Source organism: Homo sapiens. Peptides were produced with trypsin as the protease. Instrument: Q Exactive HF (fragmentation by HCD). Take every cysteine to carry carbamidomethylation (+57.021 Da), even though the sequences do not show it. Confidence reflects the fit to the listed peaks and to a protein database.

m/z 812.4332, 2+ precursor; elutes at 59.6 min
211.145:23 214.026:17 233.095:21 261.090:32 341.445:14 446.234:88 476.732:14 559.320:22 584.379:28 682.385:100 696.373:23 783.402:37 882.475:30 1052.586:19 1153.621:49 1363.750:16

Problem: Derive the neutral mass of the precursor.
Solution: With 1.00728 as the proton mass, (m/z − 1.00728) × 2 = 1622.852 Da.

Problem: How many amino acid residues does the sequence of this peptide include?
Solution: 14 residues long.

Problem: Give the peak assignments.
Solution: 211.15 int. PI | 233.10 a(2) | 261.09 b(2) | 446.23 y(4) | 559.32 y(5) | 682.39 y(12)++ | 696.37 y(6) | 783.40 y(7) | 882.48 y(8) | 1052.59 y(9) | 1153.62 y(10) | 1363.75 y(12)

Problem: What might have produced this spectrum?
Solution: MEPITK(+42.01)VSHIPSSR
Assignment confidence: almost certain, 99%